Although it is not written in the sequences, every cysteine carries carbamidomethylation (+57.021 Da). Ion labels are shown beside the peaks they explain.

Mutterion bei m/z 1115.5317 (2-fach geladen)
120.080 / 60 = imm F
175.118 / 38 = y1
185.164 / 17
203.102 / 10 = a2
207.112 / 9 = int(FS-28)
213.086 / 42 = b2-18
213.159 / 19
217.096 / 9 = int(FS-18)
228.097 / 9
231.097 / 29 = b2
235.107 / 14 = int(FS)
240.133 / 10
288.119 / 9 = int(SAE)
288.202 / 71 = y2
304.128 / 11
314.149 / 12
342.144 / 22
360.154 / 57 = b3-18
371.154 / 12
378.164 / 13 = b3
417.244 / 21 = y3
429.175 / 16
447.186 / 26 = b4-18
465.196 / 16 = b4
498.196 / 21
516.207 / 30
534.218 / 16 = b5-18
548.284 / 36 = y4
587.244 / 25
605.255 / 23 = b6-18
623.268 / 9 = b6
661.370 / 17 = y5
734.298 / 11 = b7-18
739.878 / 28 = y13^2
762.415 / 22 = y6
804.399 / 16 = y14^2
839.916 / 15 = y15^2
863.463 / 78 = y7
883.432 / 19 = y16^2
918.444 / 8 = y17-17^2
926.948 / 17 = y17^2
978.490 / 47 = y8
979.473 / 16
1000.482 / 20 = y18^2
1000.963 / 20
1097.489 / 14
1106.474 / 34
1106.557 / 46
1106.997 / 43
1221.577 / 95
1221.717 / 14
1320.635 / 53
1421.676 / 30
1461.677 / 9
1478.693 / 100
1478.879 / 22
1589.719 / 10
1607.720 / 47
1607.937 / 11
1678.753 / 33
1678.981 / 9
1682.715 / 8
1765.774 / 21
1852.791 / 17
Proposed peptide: ETFSSAEGTVDKDTTIMELR
Confidence: 0.99
Next best: none
Modified residues: none | Formula: C93H152N24O37S | Error: +0.8 ppm | Bonds covered: 14 of 19 | Protein: Transcriptional regulator ATRX (ATRX, P46100) | Position in protein: 886-905 | Taxon: Homo sapiens

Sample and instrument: Taxon: Homo sapiens. Sample details: clinical group: histologically normal; time: adult; material: CD8+ T cells; extract: basic reversed-phase peptide fractionation; method: basic reversed-phase fractionation, LTQ Orbitrap Elite; fraction: 27. Proteins were cut into peptides with trypsin. Acquired with HCD fragmentation.